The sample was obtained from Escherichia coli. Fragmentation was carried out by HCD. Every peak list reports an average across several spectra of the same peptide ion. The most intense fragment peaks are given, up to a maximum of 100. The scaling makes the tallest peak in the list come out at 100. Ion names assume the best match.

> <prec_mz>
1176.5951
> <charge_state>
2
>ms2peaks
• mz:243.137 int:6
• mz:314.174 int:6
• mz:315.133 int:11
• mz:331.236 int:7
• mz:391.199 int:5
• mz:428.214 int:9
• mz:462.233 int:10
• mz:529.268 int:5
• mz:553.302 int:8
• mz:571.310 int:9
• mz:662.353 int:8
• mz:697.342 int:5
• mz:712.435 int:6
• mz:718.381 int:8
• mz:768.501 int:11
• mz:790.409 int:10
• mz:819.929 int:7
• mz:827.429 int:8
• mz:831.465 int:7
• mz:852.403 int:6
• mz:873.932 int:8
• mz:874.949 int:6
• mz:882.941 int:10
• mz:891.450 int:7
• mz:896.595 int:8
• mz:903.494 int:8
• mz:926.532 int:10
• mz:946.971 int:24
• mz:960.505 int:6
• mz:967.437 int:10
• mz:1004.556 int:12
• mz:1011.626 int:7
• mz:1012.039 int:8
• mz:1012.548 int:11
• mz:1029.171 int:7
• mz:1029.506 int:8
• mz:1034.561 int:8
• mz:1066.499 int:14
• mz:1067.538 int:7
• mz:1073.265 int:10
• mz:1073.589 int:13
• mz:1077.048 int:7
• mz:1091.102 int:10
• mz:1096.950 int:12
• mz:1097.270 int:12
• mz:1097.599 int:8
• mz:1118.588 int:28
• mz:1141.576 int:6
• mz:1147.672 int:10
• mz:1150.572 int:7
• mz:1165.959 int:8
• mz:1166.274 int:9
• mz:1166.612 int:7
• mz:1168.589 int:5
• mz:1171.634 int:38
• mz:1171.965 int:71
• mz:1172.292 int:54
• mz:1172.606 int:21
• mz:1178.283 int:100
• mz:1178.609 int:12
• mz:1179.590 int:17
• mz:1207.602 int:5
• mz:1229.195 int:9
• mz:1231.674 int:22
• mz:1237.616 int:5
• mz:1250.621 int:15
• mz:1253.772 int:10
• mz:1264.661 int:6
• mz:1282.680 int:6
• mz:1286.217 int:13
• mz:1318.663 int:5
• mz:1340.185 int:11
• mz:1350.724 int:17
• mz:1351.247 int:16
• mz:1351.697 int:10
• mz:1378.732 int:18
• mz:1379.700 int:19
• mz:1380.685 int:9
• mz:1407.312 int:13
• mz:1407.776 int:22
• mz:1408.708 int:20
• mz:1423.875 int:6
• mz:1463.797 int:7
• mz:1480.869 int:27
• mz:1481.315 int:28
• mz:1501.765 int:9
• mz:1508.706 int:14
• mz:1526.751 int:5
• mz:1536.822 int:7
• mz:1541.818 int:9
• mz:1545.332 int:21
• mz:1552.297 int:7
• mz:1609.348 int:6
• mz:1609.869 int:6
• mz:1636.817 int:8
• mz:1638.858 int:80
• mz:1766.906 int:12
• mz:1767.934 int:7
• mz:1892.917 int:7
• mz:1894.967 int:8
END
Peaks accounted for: y3 = 391.199, y4 = 462.233, y6 = 662.353, y7 = 790.409, y14++ = 819.929, y15-H2O++ = 874.949, y8 = 903.494, y9 = 1004.556, y17++ = 1012.039, y17++ isotope = 1012.548, y18-H2O++ = 1067.538, y10 = 1118.588, y11 = 1231.674, y12 = 1378.732, y13 = 1541.818, y14 = 1638.858, y15 = 1766.906, y15 isotope = 1767.934, y16 = 1894.967
Shortlist:
#1 AEEKQQPYFLNTLQTVASER [99%]
PTMs: none | Cleavages seen: 14 of 19 | Protein match: Uracil-DNA glycosylase (ung, P12295)